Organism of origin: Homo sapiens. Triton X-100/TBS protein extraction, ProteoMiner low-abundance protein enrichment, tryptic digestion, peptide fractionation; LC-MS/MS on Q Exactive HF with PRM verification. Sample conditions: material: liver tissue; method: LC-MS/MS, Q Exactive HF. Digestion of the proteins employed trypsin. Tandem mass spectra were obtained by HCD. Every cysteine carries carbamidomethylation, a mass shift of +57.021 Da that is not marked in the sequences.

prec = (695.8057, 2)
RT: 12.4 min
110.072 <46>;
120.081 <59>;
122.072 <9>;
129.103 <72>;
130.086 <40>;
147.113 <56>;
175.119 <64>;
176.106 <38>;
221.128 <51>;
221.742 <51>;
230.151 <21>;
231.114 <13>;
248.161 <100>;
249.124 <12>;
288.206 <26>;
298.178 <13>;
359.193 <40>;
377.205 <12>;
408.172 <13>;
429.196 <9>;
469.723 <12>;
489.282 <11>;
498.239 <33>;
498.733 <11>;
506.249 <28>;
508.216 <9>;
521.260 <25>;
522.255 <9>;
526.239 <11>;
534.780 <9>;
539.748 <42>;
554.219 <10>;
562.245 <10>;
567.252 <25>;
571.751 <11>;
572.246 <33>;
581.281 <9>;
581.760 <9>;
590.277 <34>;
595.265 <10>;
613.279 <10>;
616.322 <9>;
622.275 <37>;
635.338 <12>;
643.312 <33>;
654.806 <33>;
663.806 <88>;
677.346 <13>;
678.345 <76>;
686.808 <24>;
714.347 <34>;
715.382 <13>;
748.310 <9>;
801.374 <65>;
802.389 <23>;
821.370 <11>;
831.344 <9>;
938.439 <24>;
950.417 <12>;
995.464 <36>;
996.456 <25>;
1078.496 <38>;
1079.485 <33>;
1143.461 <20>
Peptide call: FTM(ox)GHSAHEETK (confidence 0.99)
PTMs: oxidation on M3; Formula: C58H87N17O21S; Theoretical neutral mass: 1389.5983 Da; Precursor error: -1.1 ppm; Intensity explained: 56%; Backbone bonds with an ion: 11 of 11; From protein: Spectrin alpha chain, erythrocytic 1 (SPTA1, P02549); Species: Homo sapiens; Observed mass: 1389.597 Da
Marked peaks: y1 +K 147.113 | y2 +T 248.161 | y3 +E 377.205 | y4 +E 506.249 | y5 +H 643.312 | y6 +A 714.347 | y7 +S 801.374 | y8 +H 938.439 | y8^2+ 469.723 | y9 +G 995.464 | y9^2+ 498.239 | y10^2+ +M(ox) 571.751 | y11^2+ +T 622.275 | b2 +FT 249.124 | b7 748.310 | b10 +HEE 1143.461 | y1-H2O 129.103 | y1-NH3 130.086 | y2-H2O 230.151 | y3-H2O 359.193 | y10-CH4SO 1078.496 | y11-CH4SO^2+ 590.277 | y11-H2O^2+ 613.279 | b2-H2O 231.114 | b8-CH4SO 821.370 | b9-CH4SO 950.417 | a2 221.128 | precursor-H2O^2+ 686.808 | Imm-H 110.072 | Imm-F 120.081